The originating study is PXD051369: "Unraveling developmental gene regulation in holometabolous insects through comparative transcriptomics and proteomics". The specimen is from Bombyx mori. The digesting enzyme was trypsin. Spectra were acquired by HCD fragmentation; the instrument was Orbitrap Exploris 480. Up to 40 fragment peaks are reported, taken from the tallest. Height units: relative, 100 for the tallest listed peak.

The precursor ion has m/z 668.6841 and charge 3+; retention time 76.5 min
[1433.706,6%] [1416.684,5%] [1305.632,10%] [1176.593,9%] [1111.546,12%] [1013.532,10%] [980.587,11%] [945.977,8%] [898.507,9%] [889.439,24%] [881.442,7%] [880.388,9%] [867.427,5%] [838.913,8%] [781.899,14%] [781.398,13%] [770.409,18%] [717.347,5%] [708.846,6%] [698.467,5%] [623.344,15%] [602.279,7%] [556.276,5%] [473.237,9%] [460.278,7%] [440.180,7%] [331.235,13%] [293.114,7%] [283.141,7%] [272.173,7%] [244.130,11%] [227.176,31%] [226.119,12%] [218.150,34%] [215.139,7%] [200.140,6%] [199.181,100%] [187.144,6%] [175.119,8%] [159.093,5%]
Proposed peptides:
- LLTDKQEYDKFYEIAK (99%)
Elemental formula: C93H142N20O29
Monoisotopic mass: 2003.0252 Da
Backbone bonds with an ion: 14 of 15
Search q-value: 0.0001
Protein: Ubiquitin thioesterase (A0A8R1WIY5)
Residues: 99-114
Organism: Bombyx mori
Precursor neutral mass: 2003.030 Da
Residues the ladder does not order: A15-K16
Peak assignments: {"a2": 199.18, "y2": 218.15, "b2": 227.18, "y14^2+": 889.44, "y6": 770.41, "y5": 623.34, "y12^2+ isotope": 781.90, "y3": 331.24, "y12^2+": 781.40, "internal DK": 244.13, "y10": 1305.63, "y8": 1013.53, "y9": 1176.59, "y7": 898.51, "internal TDKQ": 473.24, "y13^2+": 838.91, "y15^2+": 945.98, "internal EY": 293.11, "internal FYE": 440.18, "y4": 460.28, "internal LT": 215.14, "y2-H2O": 200.14, "y11-NH3^2+": 708.85, "internal LT-CO": 187.14, "y11": 1433.71, "y11-NH3": 1416.68, "y11^2+": 717.35}